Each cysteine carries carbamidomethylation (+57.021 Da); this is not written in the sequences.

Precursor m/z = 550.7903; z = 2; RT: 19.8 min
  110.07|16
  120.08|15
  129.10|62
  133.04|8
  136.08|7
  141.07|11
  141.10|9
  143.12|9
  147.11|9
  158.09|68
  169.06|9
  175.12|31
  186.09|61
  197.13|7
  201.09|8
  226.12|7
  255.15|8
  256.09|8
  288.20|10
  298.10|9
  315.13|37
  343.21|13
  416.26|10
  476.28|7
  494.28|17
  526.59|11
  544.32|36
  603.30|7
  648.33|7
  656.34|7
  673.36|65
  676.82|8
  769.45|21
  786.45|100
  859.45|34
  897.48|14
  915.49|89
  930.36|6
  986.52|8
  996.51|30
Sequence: NAELEQQLR (high, 99%)
PTMs: none | Elemental formula: C45H77N15O17 | Calculated mass: 1099.5622 Da | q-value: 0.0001 | Taxon: Mus musculus
Fragment ions:
  110.07|16 <n/a>
  120.08|15 <n/a>
  129.10|62 <n/a>
  133.04|8 <n/a>
  136.08|7 <n/a>
  141.07|11 <n/a>
  141.10|9 <n/a>
  143.12|9 <n/a>
  147.11|9 <n/a>
  158.09|68 <a2>
  169.06|9 <b2-NH3>
  175.12|31 <y1>
  186.09|61 <b2>
  197.13|7 <n/a>
  201.09|8 <int. AE>
  226.12|7 <n/a>
  255.15|8 <n/a>
  256.09|8 <n/a>
  288.20|10 <y2>
  298.10|9 <b3-NH3>
  315.13|37 <b3>
  343.21|13 <n/a>
  416.26|10 <y3>
  476.28|7 <n/a>
  494.28|17 <n/a>
  526.59|11 <n/a>
  544.32|36 <y4>
  603.30|7 <n/a>
  648.33|7 <n/a>
  656.34|7 <y5-NH3>
  673.36|65 <y5>
  676.82|8 <n/a>
  769.45|21 <n/a>
  786.45|100 <y6>
  859.45|34 <n/a>
  897.48|14 <y7-H2O>
  915.49|89 <y7>
  930.36|6 <n/a>
  986.52|8 <y8>
  996.51|30 <n/a>

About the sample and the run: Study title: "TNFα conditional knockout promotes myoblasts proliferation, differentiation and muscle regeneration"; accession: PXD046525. The sample was prepared from Mus musculus. Sample conditions: material: primary myoblasts; genotype: floxed control (Tnf flox); time: 2 days differentiation; extract: nuclear protein fraction. Protease for the digest: trypsin. Recorded with HCD fragmentation (instrument: Orbitrap Exploris 480).